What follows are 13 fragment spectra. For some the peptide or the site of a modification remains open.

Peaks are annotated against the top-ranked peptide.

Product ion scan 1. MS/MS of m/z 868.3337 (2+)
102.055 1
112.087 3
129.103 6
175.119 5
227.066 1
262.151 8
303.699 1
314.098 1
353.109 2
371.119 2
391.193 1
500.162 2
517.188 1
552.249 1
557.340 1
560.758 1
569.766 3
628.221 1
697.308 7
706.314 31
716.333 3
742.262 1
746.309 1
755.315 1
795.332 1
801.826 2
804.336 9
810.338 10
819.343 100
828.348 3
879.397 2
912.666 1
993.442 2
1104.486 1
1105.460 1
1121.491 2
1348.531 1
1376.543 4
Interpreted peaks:
- 175.12: y1+ +R
- 262.15: y2+ +S
- 391.19: y3+ +E
- 569.77: y9++
- 716.33: y6-NH3+
- 879.40: y7-NH3+
- 993.44: y8-NH3+
- 1121.49: y9-NH3+
- 560.76: y9-H2O++
- 697.31: y12-H3PO4++
- 227.07: b2-H2O+
- 314.10: b3-H3PO4+
- 371.12: b4-H3PO4+
- 500.16: b5-H3PO4+
- 628.22: b6-H3PO4+
- 742.26: b7-H3PO4+
- 1376.54: b12-H3PO4+
- 102.06: a1+
- 819.34: parent-H3PO4++
- 112.09: imm R-NH3
Sequence: [+42.0106]-SDS[+79.9663]GEQNYGERESR
Reliability: likely, 65%
Runners-up: [+42.0106]-S[+79.9663]DSGEQNYGERESR [long shot, 35%]
The site of the modification is ambiguous.

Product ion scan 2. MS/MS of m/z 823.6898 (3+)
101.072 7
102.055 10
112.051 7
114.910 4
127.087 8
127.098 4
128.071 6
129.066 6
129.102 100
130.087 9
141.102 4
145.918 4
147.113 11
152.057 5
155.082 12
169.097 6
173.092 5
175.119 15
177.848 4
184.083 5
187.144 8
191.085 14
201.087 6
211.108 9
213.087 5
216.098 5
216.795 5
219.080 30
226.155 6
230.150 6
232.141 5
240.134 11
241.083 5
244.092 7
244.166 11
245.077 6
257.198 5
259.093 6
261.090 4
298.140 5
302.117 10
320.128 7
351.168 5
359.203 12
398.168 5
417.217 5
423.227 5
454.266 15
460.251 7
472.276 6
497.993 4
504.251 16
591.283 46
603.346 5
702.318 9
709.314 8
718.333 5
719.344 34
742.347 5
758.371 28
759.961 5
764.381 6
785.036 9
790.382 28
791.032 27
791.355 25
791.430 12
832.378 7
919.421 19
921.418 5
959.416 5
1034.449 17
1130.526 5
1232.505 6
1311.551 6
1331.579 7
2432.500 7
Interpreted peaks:
- 175.12: y1+ +R
- 417.22: y3+ +NQ
- 504.25: y4+ +S
- 591.28: y5+ +S
- 719.34: y6+ +Q
- 790.38: y7+ +A
- 919.42: y8+ +E
- 1034.45: y9+ +D
- 472.28: b4+
- 702.32: y6-NH3+
- 351.17: y6-H2O++
- 1232.51: y11-H3PO4+
- 1331.58: y12-H3PO4+
- 213.09: b2-H2O+
- 454.27: b4-H2O+
- 791.36: b15-H3PO4++
- 102.06: a1+
- 791.03: parent-H3PO4+++
- 398.17: internal-PGEN
- 101.07: imm Q
Sequence: ETKLNGPGENVS[+79.9663]EDEAQSSNQR
Reliability: near certain, 98%
Runners-up: none
Explained intensity: 37%

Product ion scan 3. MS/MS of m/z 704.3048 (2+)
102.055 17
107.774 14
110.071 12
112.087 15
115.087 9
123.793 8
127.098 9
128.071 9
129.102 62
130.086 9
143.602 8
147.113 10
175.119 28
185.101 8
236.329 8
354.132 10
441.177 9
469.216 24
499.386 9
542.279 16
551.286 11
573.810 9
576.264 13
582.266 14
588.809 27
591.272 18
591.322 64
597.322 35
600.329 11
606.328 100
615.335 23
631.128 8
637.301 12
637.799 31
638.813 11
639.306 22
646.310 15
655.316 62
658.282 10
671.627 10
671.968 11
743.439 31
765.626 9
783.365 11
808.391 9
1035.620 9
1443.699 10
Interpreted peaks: none
Sequence: unassigned

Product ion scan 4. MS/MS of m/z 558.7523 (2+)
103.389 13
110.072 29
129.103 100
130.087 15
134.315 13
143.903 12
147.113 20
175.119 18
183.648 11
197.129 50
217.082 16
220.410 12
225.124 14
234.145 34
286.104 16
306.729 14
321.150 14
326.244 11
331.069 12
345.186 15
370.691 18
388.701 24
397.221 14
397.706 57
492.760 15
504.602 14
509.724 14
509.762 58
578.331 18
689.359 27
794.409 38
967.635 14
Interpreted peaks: none
Sequence: no peptide assigned

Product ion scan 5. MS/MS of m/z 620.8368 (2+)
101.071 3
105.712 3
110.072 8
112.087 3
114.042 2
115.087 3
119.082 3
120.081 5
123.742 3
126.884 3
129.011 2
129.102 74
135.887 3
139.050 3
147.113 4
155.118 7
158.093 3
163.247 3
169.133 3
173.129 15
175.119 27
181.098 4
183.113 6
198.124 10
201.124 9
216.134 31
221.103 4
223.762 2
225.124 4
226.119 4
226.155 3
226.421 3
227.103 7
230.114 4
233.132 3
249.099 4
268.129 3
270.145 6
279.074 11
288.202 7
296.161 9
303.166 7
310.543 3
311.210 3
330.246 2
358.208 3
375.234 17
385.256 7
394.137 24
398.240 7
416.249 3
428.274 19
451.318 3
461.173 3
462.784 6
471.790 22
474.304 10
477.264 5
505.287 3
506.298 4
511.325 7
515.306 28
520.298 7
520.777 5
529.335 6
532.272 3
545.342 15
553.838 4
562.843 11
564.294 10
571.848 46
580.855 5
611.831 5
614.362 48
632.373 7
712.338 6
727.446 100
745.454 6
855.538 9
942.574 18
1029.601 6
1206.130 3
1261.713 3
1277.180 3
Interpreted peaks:
- 175.12: y1+ +R
- 288.20: y2+ +L
- 375.23: y3+ +S
- 474.30: y4+ +V
- 545.34: y5+ +A
- 712.34: y6+ +S[+79.9663]
- 477.26: y8++ +KL
- 520.78: y9++ +S
- 564.29: y10++ +S
- 201.12: b2+ +LS
- 416.25: b4+ +SK
- 529.34: b5+ +L
- 158.09: y1-NH3+
- 358.21: y3-NH3+
- 614.36: y6-H3PO4+
- 727.45: y7-H3PO4+
- 855.54: y8-H3PO4+
- 428.27: y8-H3PO4++
- 942.57: y9-H3PO4+
- 471.79: y9-H3PO4++
- 1029.60: y10-H3PO4+
- 515.31: y10-H3PO4++
- 183.11: b2-H2O+
- 270.15: b3-H2O+
- 398.24: b4-H2O+
- 511.33: b5-H2O+
- 173.13: a2+
- 571.85: parent-H3PO4++
- 611.83: parent-H2O++
- 198.12: internal-SK-H2O
- 216.13: internal-SK
- 303.17: internal-SSK
- 112.09: imm R-NH3
Sequence: LSSKLS[+79.9663]AVSLR
Reliability: near certain, 99%
Runners-up: none
Explained intensity: 63%

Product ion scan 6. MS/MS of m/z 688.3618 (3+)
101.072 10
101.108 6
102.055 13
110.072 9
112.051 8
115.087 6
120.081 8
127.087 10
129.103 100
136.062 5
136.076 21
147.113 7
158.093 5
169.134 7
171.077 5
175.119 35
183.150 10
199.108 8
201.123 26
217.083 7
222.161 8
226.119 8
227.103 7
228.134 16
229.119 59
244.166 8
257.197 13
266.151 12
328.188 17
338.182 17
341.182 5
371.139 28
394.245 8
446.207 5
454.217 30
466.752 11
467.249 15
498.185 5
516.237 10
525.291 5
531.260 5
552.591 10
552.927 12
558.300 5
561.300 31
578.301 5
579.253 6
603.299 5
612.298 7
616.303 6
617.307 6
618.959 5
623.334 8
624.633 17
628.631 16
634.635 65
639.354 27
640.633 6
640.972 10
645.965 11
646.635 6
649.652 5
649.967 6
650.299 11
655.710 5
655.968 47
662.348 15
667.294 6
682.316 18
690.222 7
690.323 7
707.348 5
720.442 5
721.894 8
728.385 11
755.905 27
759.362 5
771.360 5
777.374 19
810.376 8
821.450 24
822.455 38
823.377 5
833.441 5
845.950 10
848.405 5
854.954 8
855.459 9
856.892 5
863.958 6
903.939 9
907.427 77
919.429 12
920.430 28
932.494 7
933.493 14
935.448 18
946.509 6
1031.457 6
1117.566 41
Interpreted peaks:
- 175.12: y1+ +R
- 338.18: y2+ +Y
- 682.32: y5+ +NTE
- 810.38: y6+ +Q
- 907.43: y7+ +P
- 454.22: y7++
- 1117.57: y9+ +PI
- 623.33: y10++ +K
- 903.94: y15++
- 257.20: b2+ +KK
- 129.10: b2++
- 946.51: b8+
- 158.09: y1-NH3+
- 755.91: y13-H3PO4++
- 720.44: b7-H3PO4+
- 101.11: a1+
- 690.32: internal-PTS[+79.9663]PVK
- 101.07: imm Q
- 102.06: imm E
- 136.08: imm Y
Sequence: KKPTS[+79.9663]PVKPIPQNTEYR
Reliability: very likely, 95%
Runners-up: none
Explained intensity: 32%

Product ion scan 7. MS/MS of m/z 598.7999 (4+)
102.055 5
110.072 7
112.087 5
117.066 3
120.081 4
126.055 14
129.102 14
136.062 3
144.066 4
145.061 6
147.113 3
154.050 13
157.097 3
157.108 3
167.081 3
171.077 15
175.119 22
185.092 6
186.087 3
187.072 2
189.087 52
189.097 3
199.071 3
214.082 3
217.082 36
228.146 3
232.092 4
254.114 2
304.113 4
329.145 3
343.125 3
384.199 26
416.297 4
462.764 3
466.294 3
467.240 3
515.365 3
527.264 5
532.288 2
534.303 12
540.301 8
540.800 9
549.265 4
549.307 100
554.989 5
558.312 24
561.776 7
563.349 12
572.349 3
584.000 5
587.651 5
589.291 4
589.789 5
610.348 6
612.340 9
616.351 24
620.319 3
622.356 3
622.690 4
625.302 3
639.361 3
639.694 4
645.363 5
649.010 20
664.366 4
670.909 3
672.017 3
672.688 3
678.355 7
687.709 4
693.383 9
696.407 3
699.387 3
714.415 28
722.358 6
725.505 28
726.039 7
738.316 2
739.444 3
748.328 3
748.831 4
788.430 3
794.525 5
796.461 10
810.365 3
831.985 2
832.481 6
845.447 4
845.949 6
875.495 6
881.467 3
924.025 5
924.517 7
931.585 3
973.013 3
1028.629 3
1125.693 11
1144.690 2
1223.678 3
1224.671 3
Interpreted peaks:
- 175.12: y1+ +R
- 416.30: y3+ +LK
- 515.37: y4+ +V
- 725.51: y6+ +PL
- 1223.68: y10+
- 612.34: y10++
- 788.43: y13++ +HSK
- 845.45: y15++ +GG
- 587.65: y16+++ +A
- 973.01: y18++ +PS
- 649.01: y18+++
- 726.04: y21+++ +SGS
- 217.08: b2+ +SE
- 304.11: b3+ +S
- 157.11: y1-H2O+
- 794.53: y7-H3PO4+
- 931.59: y8-H3PO4+
- 466.29: y8-H3PO4++
- 1028.63: y9-H3PO4+
- 1125.69: y10-H3PO4+
- 563.35: y10-H3PO4++
- 670.91: y12-H3PO4++
- 739.44: y13-H3PO4++
- 796.46: y15-H3PO4++
- 831.99: y16-H3PO4++
- 924.03: y18-H3PO4++
- 199.07: b2-H2O+
- 343.13: b4-H2O+
- 189.09: a2+
- 186.09: internal-AGG
- 214.08: internal-SGS-H2O
- 232.09: internal-SGS
- 329.15: internal-SGSP
- 102.06: imm E
- 110.07: imm H
- 112.09: imm R-NH3
- 845.95: y15++ 13C
- 924.52: y18-H3PO4++ 13C
- 1224.67: y10+ 13C
Sequence: SESGSPSAGGHSKPPHS[+79.9663]PLVLKR
Reliability: near certain, 99%
Runners-up: none
Explained intensity: 40%

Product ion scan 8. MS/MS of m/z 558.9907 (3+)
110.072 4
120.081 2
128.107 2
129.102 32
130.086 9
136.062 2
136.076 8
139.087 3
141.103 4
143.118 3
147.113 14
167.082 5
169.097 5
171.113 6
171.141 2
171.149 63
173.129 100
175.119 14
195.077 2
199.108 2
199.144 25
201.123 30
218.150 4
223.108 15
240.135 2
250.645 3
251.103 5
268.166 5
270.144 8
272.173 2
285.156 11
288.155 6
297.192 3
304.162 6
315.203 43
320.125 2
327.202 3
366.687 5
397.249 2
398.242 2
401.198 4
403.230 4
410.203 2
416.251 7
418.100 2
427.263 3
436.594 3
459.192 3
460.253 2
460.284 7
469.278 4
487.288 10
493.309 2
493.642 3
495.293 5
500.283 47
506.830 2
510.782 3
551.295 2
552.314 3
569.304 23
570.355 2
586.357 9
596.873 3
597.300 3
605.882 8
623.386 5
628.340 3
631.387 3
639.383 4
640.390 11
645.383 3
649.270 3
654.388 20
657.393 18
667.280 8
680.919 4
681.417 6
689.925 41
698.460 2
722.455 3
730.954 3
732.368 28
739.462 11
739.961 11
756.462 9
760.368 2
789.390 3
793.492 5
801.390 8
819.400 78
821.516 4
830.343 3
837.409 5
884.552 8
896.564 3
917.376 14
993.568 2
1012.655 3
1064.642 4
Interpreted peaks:
- 147.11: y1+ +K
- 218.15: y2+ +A
- 315.20: y3+ +P
- 416.25: y4+ +T
- 487.29: y5+ +A
- 586.36: y6+ +V
- 657.39: y7+ +A
- 756.46: y8+ +V
- 884.55: y9+ +K
- 1012.66: y10+ +K
- 506.83: y10++
- 605.88: y12++ +PT
- 199.14: b2+ +VV
- 460.25: b8++
- 129.10: y1-H2O+
- 130.09: y1-NH3+
- 201.12: y2-NH3+
- 297.19: y3-H2O+
- 398.24: y4-H2O+
- 469.28: y5-H2O+
- 639.38: y7-H2O+
- 596.87: y12-H2O++
- 689.93: y14-H3PO4++
- 171.15: a2+
- 270.14: internal-ATP
- 327.20: internal-PTK
Sequence: VVVS[+79.9663]PTKKVAVATPAK
Reliability: very likely, 95%
Runners-up: none
Explained intensity: 38%

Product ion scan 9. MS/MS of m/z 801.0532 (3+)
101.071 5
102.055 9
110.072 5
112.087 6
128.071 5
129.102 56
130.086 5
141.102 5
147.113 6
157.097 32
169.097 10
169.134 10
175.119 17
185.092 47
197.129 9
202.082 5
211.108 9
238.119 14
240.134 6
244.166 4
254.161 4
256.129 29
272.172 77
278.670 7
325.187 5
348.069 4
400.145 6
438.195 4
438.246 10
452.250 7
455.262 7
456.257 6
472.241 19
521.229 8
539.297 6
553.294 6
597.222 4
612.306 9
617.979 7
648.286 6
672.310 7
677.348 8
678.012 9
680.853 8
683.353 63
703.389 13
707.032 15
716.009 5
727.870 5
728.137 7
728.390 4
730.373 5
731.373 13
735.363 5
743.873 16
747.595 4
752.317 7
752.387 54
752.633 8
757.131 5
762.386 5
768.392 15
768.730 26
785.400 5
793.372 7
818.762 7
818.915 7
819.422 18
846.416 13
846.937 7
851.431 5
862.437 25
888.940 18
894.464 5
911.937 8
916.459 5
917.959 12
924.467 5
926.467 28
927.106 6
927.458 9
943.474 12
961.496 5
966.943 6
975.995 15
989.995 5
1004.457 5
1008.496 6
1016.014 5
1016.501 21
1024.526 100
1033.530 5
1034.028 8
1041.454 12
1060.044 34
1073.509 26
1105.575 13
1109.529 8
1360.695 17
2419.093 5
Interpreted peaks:
- 175.12: y1+ +R
- 272.17: y2+ +P
- 456.26: y4+ +PS
- 1041.45: y9+
- 521.23: y9++
- 1073.51: y19++
- 716.01: y19+++
- 185.09: b2+ +SP
- 256.13: b3+ +A
- 452.25: b5+ +PV
- 1360.70: b13+
- 680.85: b13++
- 254.16: y2-H2O+
- 438.25: y4-H2O+
- 612.31: y6-H3PO4+
- 943.47: y9-H3PO4+
- 472.24: y9-H3PO4++
- 818.92: y15-H3PO4++
- 862.44: y16-H3PO4++
- 926.47: y17-H3PO4++
- 966.94: y17-NH3++
- 976.00: y18-H3PO4++
- 1024.53: y19-H3PO4++
- 1060.04: y20-H3PO4++
- 238.12: b3-H2O+
- 924.47: b18-H3PO4++
- 1016.50: b20-H3PO4++
- 157.10: a2+
- 768.39: parent-H3PO4+++
- 141.10: internal-PA-CO
- 169.10: internal-PA
- 169.13: internal-PV-CO
- 197.13: internal-PV
- 325.19: internal-PVQ
- 101.07: imm Q
- 110.07: imm H
- 112.09: imm R-NH3
- 768.73: parent-H3PO4+++ 13C
Sequence: SPAPVQSPRPQSQPPHSS[+79.9663]PSPR
Reliability: toss-up, 55%
Runners-up: SPAPVQSPRPQSQPPHS[+79.9663]SPSPR [long shot, 25%]; SPAPVQSPRPQSQPPHSSPS[+79.9663]PR [long shot, 15%]
The site of the modification is ambiguous.

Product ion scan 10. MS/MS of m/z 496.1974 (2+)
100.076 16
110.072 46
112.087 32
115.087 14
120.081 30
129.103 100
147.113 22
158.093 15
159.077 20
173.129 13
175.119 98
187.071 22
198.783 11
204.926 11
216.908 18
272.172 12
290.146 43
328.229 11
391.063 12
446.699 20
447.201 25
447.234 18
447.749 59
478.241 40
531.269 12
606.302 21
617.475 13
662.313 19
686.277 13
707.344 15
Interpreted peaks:
- 175.12: y1+ +R
- 187.07: b2+ +DA
- 158.09: y1-NH3+
- 478.24: y4-H3PO4+
- 606.30: y5-H3PO4+
- 686.28: y5-H2O+
- 707.34: y6-H3PO4+
- 159.08: a2+
- 447.20: parent-H3PO4++
- 112.09: imm R-NH3
Sequence: DATQAS[+79.9663]YR
Reliability: near certain, 98%
Runners-up: none
Explained intensity: 38%

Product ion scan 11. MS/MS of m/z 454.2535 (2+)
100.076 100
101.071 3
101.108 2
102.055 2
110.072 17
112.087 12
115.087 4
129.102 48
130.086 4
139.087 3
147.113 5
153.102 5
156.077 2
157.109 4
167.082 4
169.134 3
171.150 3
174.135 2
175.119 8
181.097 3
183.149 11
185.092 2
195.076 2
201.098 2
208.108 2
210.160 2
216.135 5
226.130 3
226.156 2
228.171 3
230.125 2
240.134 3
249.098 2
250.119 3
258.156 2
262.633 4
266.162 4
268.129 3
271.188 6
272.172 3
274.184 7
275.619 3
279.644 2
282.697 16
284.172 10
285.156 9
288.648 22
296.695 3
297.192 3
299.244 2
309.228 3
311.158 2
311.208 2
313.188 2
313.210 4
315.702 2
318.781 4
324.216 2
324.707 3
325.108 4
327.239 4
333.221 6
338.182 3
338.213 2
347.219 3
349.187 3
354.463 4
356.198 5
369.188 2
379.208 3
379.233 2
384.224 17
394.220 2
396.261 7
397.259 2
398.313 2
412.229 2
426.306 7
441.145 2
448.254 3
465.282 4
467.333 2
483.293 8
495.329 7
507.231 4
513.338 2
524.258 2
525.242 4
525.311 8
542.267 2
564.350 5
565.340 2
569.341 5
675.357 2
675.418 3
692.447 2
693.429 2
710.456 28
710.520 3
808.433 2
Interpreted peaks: none
Sequence: unassigned

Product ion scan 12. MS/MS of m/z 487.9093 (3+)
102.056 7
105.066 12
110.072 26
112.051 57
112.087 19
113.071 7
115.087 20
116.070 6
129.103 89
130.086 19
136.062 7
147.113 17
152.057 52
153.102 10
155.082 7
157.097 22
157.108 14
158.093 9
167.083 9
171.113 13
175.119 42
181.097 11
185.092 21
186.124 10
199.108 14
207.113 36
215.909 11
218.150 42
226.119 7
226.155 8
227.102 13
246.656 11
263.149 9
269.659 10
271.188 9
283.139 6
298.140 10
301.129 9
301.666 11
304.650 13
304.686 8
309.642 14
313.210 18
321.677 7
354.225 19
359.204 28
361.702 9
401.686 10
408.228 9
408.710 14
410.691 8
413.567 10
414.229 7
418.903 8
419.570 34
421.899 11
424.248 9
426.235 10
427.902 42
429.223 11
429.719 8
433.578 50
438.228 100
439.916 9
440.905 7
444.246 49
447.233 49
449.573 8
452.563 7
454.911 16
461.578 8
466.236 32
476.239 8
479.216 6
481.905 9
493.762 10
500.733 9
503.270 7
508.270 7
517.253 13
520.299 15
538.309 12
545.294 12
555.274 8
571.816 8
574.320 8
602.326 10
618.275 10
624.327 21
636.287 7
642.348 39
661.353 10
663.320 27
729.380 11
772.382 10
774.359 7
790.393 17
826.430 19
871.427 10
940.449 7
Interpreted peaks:
- 147.11: y1+ +K
- 218.15: y2+ +A
- 444.25: y4+ +PE
- 545.29: y5+ +T
- 642.35: y6+ +P
- 321.68: y6++
- 729.38: y7+ +S
- 826.43: y8+ +P
- 636.29: b5+
- 410.69: b7++ +PS
- 129.10: y1-H2O+
- 130.09: y1-NH3+
- 426.24: y4-H2O+
- 354.23: b3-H3PO4+
- 538.31: b5-H3PO4+
- 618.28: b5-H2O+
- 269.66: b5-H3PO4++
- 309.64: b5-H2O++
- 361.70: b7-H3PO4++
- 401.69: b7-H2O++
- 500.73: b9-H2O++
- 481.91: parent-H2O+++
- 298.14: internal-PEA
- 466.24: internal-PSPSP
- 102.06: imm E
- 112.09: imm R-NH3
Sequence: KRS[+79.9663]PSPSPTPEAK
Reliability: very likely, 85%
Runners-up: KRSPS[+79.9663]PSPTPEAK [long shot, 10%]
The site of the modification is ambiguous.
Explained intensity: 29%

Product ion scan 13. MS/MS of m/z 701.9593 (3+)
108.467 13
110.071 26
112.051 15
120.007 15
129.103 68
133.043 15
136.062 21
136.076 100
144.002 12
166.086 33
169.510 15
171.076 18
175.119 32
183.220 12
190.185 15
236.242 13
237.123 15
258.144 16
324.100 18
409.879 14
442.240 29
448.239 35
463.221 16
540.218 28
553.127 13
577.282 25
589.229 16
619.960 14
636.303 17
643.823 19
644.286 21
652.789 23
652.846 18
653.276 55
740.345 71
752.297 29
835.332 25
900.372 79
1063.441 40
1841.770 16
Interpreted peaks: none
Sequence: no peptide assigned

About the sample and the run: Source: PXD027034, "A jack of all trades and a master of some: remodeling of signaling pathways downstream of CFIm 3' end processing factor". Organism(s): Homo sapiens. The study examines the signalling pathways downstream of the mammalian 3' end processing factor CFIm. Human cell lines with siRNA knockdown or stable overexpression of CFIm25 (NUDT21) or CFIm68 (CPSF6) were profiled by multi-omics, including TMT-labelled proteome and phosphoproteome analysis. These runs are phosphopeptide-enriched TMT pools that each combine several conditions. The mass spectrometer used for acquisition was Q Exactive HF.